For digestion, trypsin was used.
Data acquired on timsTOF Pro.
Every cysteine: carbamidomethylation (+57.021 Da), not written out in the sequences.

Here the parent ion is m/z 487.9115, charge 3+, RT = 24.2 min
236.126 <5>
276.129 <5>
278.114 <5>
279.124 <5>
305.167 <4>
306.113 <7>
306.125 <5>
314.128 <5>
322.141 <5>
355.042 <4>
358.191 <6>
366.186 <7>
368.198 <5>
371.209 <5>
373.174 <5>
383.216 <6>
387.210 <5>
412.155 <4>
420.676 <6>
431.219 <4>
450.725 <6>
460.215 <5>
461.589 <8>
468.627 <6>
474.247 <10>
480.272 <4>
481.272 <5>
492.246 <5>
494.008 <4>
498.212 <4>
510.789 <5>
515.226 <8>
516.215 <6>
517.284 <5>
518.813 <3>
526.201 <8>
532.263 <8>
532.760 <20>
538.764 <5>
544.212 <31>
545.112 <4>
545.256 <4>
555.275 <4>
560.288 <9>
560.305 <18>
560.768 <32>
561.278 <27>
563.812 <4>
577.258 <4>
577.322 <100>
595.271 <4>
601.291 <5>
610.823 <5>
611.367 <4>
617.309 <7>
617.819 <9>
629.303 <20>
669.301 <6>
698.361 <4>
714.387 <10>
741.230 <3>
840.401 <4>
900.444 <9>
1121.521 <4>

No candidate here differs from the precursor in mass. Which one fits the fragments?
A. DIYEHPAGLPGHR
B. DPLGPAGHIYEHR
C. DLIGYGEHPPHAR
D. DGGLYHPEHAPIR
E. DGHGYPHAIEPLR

Option C, DLIGYGEHPPHAR. b and y ions matched in the spectrum: 1 for A, 0 for B, 9 for C, 2 for D and 1 for E.

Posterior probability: 0.99
Ion assignments: 278.114 [int. GYG], 366.186 [y3-17], 383.216 [y3], 450.725 [y8(2+)], 480.272 [y4], 532.263 [y9(2+)], 560.288 [y5-17], 560.768 [y10(2+)], 577.322 [y5], 601.291 [b6-18], 617.309 [y11(2+)], 714.387 [y6], 900.444 [y8]